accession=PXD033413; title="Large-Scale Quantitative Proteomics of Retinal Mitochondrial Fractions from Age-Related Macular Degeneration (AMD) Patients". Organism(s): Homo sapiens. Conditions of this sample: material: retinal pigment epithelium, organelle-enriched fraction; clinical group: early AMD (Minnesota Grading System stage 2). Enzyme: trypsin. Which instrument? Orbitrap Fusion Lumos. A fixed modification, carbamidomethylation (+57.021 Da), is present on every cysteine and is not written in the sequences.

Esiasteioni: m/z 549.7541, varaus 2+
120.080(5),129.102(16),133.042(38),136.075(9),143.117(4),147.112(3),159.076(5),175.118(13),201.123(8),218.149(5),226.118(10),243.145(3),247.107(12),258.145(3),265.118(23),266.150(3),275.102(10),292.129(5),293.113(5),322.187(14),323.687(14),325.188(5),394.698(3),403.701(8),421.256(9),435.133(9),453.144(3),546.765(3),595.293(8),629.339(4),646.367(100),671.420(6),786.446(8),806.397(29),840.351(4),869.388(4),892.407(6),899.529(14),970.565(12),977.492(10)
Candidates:
* EYCPQVFR - 0.99
Modifications: only the fixed ones
Calculated mass: 1097.4964 Da
Explained intensity: 68%
Bond coverage: 5 of 7
Protein: Phosphatidylinositol 5-phosphate 4-kinase type-2 gamma (PIP4K2C, Q8TBX8)
Residues: 102-109
Stretches of unproven order: E1-Y2, P4-Q5
Peak labels:
120.08	immonium F
133.04	immonium C(cam)
136.08	immonium Y
175.12	y(1)
226.12	internal-PQ
265.12	a(2)
275.10	b(2)-H2O
293.11	b(2)
322.19	y(2)
323.69	y(5)^2
325.19	internal-PQV
403.70	y(6)^2
421.26	y(3)
435.13	b(3)-H2O
453.14	b(3)
629.34	y(5)-NH3
646.37	y(5)
806.40	y(6)